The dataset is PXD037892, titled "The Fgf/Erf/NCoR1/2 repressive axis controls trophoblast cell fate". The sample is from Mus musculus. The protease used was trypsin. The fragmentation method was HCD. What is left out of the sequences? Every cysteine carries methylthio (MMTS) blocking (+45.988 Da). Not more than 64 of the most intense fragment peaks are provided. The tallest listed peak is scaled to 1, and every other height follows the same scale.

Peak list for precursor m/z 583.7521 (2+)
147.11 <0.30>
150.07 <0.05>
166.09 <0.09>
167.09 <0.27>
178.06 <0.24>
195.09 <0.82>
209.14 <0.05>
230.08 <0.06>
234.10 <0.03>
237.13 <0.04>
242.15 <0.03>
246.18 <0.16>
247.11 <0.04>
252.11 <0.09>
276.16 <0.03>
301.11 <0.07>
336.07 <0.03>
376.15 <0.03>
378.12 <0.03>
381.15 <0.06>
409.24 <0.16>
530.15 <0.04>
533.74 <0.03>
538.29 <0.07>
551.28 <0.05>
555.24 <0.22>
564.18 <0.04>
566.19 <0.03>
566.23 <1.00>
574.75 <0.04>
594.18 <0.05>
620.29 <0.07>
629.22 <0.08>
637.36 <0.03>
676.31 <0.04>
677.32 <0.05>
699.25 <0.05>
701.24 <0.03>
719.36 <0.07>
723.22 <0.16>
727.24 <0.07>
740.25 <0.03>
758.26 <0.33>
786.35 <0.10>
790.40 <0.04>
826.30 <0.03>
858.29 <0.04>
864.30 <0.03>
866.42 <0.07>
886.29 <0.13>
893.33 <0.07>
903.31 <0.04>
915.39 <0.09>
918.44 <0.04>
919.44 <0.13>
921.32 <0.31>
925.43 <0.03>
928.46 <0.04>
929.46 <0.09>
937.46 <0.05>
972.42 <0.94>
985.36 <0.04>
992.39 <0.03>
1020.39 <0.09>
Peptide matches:
1. GHGECVEYVK: confident
Formula: C49H75N13O16S2
Monoisotopic mass: 1165.4896 Da
Explained intensity: 58%
Bonds covered: 9 of 9
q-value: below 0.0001
Source protein: Histone deacetylase 3 (Hdac3, O88895)
Residues: 275-284
Protein's organism: Mus musculus
Observed mass: 1165.490 Da
Order not fixed by the main ion series: none
Annotated peaks: 147.11 [y1]; 167.09 [a2]; 195.09 [b2]; 234.10 [b3-H2O]; 246.18 [y2]; 252.11 [b3]; 336.07 [internal GEC]; 378.12 [internal ECV]; 381.15 [b4]; 409.24 [y3]; 530.15 [b5]; 538.29 [y4]; 555.24 [y9²⁺]; 574.75 [parent-H2O²⁺]; 629.22 [b6]; 637.36 [y5]; 740.25 [b7-H2O]; 758.26 [b7]; 786.35 [y6]; 893.33 [a8]; 903.31 [b8-H2O]; 915.39 [y7]; 921.32 [b8]; 972.42 [y8]; 992.39 [a9]; 1020.39 [b9]
Probably mixed in: NDAFVAADSEK/2 at m/z 583.77, with 230.08 [b2]; 276.16 [y2]; 301.11 [b3]; 620.29 [y6]; 719.36 [y7]; 866.42 [y8]; 937.46 [y9]